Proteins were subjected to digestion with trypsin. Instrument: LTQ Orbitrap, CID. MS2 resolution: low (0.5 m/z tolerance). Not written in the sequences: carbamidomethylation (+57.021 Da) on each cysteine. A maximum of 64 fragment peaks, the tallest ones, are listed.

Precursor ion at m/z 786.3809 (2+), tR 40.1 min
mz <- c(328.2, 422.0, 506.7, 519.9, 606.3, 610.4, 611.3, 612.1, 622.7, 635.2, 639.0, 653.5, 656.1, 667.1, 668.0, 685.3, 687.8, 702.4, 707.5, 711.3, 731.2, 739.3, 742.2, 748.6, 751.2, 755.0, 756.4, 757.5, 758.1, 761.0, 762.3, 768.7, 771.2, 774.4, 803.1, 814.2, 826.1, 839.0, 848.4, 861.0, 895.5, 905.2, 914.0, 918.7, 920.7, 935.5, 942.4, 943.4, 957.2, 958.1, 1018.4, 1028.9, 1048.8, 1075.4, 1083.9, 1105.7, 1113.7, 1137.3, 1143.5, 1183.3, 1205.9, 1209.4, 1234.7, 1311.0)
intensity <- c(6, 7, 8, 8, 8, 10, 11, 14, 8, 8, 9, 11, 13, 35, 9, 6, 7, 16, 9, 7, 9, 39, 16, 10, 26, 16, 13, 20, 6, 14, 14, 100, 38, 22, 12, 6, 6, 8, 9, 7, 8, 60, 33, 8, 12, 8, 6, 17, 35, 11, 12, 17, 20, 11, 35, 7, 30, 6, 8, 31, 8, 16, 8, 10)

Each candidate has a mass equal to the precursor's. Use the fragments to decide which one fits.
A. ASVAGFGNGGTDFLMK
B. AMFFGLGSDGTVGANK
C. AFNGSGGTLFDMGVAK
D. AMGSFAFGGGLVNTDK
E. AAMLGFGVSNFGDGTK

The answer is B, AMFFGLGSDGTVGANK.

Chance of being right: 0.99
Peak identities:
| m/z | ion |
|---|---|
| 639.0 | a6 |
| 667.1 | b6 |
| 668.0 | b6 M+1 |
| 685.3 | y14++ |
| 761.0 | y8 |
| 848.4 | y9 |
| 905.2 | y10 |
| 1018.4 | y11 |
| 1075.4 | y12 |
| 1183.3 | b12 |